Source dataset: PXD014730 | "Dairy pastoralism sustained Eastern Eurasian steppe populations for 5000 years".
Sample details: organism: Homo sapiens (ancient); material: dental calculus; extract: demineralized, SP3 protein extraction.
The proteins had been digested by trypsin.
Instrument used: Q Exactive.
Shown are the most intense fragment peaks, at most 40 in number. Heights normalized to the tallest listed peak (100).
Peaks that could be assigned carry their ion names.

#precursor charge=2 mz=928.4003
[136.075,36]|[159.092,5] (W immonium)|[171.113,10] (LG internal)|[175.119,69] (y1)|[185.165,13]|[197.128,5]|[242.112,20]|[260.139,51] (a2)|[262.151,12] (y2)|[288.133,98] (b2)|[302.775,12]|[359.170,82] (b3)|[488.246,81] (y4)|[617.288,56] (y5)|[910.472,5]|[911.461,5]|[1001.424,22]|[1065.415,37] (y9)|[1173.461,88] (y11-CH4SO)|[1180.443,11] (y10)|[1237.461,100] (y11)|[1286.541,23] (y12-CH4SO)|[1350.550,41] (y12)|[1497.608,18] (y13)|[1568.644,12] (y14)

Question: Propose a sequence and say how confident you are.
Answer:
* TWAFLGDGEM(ox)DEPESR	very strong

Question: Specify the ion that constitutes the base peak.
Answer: Ion y11 is the peak at m/z 1237.461: the last 11 residues (GDGEMDEPESR), charge 1+.

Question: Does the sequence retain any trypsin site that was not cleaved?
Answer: Count: 0.

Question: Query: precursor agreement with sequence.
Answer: Calculation gives m/z 928.3938, hence an error of +7.0 ppm.